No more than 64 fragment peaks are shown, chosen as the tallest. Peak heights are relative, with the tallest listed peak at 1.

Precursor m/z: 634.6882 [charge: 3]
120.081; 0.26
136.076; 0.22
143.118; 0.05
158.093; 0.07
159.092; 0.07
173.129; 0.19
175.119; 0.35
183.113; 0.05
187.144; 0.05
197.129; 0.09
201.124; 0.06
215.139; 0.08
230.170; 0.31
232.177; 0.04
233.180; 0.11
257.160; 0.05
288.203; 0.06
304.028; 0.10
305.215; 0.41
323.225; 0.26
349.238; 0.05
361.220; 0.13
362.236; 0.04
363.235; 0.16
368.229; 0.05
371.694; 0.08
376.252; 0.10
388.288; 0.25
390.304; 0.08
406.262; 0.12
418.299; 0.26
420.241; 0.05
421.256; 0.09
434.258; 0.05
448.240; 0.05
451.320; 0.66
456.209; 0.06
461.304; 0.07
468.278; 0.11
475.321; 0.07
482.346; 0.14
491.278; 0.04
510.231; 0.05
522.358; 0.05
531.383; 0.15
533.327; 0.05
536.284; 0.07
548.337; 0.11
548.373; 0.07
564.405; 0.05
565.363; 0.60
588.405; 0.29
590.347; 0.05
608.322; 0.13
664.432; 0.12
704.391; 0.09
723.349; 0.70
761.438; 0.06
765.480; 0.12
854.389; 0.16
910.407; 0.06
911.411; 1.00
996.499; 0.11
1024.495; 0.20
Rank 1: [+304.2071]-TSDDMGLLTVNK[+304.2071]
ID confidence: 99%
Modified residues: a TMTpro tag on the N-terminus and a TMTpro tag on K12 | Chemical formula: C69[13C]14H142N16[15N]4O27S | Calculated monoisotopic mass: 1901.0425 Da | Precursor error: +0.1 ppm | Matched intensity: 45% | Backbone bonds with an ion: 10 of 11 | Observed mass: 1901.043 Da | Residues whose order the peaks leave open: S2-D3
Ions assigned:
120.081; 0.26 unknown
136.076; 0.22 unknown
143.118; 0.05 unknown
158.093; 0.07 unknown
159.092; 0.07 unknown
173.129; 0.19 unknown
175.119; 0.35 unknown
183.113; 0.05 unknown
187.144; 0.05 unknown
197.129; 0.09 unknown
201.124; 0.06 unknown
215.139; 0.08 unknown
230.170; 0.31 unknown
232.177; 0.04 unknown
233.180; 0.11 unknown
257.160; 0.05 unknown
288.203; 0.06 unknown
304.028; 0.10 unknown
305.215; 0.41 cleaved tag
323.225; 0.26 unknown
349.238; 0.05 unknown
361.220; 0.13 unknown
362.236; 0.04 unknown
363.235; 0.16 unknown
368.229; 0.05 unknown
371.694; 0.08 unknown
376.252; 0.10 unknown
388.288; 0.25 unknown
390.304; 0.08 unknown
406.262; 0.12 b(1)
418.299; 0.26 unknown
420.241; 0.05 unknown
421.256; 0.09 unknown
434.258; 0.05 unknown
448.240; 0.05 unknown
451.320; 0.66 y(1)
456.209; 0.06 unknown
461.304; 0.07 unknown
468.278; 0.11 unknown
475.321; 0.07 unknown
482.346; 0.14 unknown
491.278; 0.04 unknown
510.231; 0.05 unknown
522.358; 0.05 unknown
531.383; 0.15 unknown
533.327; 0.05 unknown
536.284; 0.07 unknown
548.337; 0.11 y(2)-NH3
548.373; 0.07 unknown
564.405; 0.05 unknown
565.363; 0.60 y(2)
588.405; 0.29 unknown
590.347; 0.05 unknown
608.322; 0.13 b(3)
664.432; 0.12 y(3)
704.391; 0.09 unknown
723.349; 0.70 b(4)
761.438; 0.06 unknown
765.480; 0.12 y(4)
854.389; 0.16 b(5)
910.407; 0.06 unknown
911.411; 1.00 b(6)
996.499; 0.11 a(7)
1024.495; 0.20 b(7)

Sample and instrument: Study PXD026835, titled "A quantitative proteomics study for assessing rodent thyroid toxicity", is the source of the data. The sample derives from Rattus norvegicus. Conditions of this sample: strain: Wistar (RjHan:WI), male; material: liver; fraction: 1. The sample was digested using trypsin. The mass spectrometer used was Q Exactive HF, with HCD as the fragmentation method.